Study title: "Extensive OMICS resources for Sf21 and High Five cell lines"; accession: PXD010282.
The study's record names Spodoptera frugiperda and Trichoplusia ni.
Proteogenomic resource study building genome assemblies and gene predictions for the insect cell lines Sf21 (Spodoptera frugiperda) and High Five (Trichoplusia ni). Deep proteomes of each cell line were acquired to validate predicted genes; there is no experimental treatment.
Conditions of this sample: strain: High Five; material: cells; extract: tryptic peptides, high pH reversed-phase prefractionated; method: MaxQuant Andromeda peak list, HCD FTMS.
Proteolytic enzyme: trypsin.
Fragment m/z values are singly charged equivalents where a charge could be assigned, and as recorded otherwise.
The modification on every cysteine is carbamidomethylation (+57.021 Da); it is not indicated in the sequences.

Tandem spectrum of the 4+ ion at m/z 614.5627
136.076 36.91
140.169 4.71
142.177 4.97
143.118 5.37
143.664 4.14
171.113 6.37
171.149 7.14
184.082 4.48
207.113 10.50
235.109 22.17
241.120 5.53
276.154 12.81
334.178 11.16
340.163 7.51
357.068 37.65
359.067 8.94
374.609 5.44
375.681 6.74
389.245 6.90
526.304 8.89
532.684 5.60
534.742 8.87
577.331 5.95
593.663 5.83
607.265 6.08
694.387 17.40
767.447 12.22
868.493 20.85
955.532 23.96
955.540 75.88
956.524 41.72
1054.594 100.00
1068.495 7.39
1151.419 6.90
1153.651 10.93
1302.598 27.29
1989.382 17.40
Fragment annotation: 276.15 is y2+ +EK, 389.25 is y3+ +L, 526.30 is y4+ +H, 767.45 is y6+ +LQ, 868.49 is y7+ +T, 955.53 is y8+ +S, 1054.59 is y9+ +V, 1153.65 is y10+ +V, 577.33 is y10++, 694.39 is y12++ +YA, 1068.50 is b9+, 534.74 is b9++, 1302.60 is b11+ +YA, 241.12 is b2-NH3+, 607.27 is b10-H2O++, 143.12 is internal AV-CO, 171.11 is internal AV, 207.11 is internal YA-CO, 235.11 is internal YA, 334.18 is internal YAV, 136.08 is imm(Y)
Matches:
  EKHDNMAELYAVVSTLQHLEK (prob. 0.90)
Cleavages seen: 9 of 20 | Residues the ladder does not order: E1-L9, Y10-A11, L16-Q17, E20-K21